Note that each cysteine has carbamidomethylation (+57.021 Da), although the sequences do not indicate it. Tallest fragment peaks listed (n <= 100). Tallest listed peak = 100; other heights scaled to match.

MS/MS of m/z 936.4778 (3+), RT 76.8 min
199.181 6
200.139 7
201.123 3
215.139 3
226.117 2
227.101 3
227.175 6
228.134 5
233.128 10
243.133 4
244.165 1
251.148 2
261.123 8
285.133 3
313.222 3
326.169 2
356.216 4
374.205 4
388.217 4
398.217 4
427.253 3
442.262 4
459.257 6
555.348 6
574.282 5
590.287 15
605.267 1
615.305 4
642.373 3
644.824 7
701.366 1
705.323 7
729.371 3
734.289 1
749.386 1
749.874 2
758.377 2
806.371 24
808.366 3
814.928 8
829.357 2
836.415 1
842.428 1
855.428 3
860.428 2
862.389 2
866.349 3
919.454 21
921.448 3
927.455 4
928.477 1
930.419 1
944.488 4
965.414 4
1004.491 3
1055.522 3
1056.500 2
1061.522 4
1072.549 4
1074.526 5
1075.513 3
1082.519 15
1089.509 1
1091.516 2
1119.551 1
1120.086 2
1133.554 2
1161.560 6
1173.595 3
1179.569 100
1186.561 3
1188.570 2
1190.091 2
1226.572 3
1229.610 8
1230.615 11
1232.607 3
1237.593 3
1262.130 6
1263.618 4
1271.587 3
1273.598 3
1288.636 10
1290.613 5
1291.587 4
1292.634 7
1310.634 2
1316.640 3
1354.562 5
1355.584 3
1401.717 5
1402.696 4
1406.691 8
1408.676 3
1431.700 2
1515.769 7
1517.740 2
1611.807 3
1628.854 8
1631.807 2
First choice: AKIELSSSQQTDINLPYLTMDASGPK
Posterior probability: 0.99
Other possibilities: -
PTMs: none
Theoretical neutral mass: 2806.4059 Da
Precursor error: +2.0 ppm
Explained intensity: 68%
Cleavages seen: 20 of 25
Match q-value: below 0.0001
Source protein: Heat shock 70 kDa protein cognate 5 (A0A7M7LL53)
Protein positions: 320-345
Protein's organism: Nasonia vitripennis
Stretches of unproven order: A1-K2, S7-Q9, S23-G24, P25-K26
Fragment matches:
b2 200.139
LS internal 201.123
LT internal 215.139
IN internal 228.134
PY-CO internal 233.128
IE internal 243.133
y2 244.165
PY internal 261.123
b3 313.222
IEL internal 356.216
LPY internal 374.205
y4 388.217
b4 442.262
y5 459.257
b5 555.348
y6 574.282
y11^2 590.287
b6 642.373
b12^2 644.824
b13^2 701.366
y7 705.323
b14-H2O^2 749.386
b14-NH3^2 749.874
b14^2 758.377
y8 806.371
b15^2 814.928
y9 919.454
b9 944.488
b10-NH3 1055.522
b10 1072.549
y20-H2O^2 1074.526
y10 1082.519
y11-H2O 1161.560
b11 1173.595
y11 1179.569
b12-NH3 1271.587
b12 1288.636
y12 1292.634
b13 1401.717
y13 1406.691
b14 1515.769
b15-NH3 1611.807
b15 1628.854

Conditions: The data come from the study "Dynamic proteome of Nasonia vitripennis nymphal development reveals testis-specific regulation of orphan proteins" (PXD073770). The sample derives from Nasonia vitripennis. The enzyme used for digestion was trypsin. The instrument in this experiment was Q Exactive HF.